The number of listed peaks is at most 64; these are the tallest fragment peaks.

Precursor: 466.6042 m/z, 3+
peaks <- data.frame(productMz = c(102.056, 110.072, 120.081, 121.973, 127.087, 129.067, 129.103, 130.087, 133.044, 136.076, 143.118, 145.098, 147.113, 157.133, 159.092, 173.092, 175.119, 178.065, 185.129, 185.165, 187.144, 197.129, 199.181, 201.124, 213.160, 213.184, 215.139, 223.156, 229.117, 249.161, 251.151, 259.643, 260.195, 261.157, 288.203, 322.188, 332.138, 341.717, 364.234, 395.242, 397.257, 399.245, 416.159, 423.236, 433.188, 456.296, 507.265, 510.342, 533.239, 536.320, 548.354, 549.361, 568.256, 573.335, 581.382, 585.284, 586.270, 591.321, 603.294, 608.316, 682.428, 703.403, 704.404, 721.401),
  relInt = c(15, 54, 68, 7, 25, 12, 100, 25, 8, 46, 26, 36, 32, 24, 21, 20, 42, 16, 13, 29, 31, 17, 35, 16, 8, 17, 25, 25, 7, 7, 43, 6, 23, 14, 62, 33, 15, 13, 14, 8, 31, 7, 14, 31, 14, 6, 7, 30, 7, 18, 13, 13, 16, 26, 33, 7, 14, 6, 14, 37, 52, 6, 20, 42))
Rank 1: C(cam)K(carb)TLGITALHIK
Confidence in the match: leaning, 75%
Alternatives: (carb)-C(cam)KTLGITALHIK [doubtful, 15%]
Positional isomers that this scan does not fully resolve.
Explained peaks for the first candidate: Imm-H 110.07, y1-H2O 129.10, y1-NH3 130.09, a1 133.04, y1 147.11, y2 260.20, int ALH 322.19, b2 332.14, y6 2+ 341.72, int LHI 364.23, y3 397.26, b3-NH3 416.16, int TALH 423.24, b3 433.19, y4 510.34, y5 581.38, b5-H2O 585.28, b5-NH3 586.27, b5 603.29, y6 682.43

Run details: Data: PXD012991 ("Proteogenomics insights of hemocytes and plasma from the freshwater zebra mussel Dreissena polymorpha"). organism=Dreissena polymorpha. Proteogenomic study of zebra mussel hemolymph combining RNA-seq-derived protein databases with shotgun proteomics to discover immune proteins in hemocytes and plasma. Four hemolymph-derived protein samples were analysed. Proteolysis was carried out with trypsin. MS used: Q Exactive.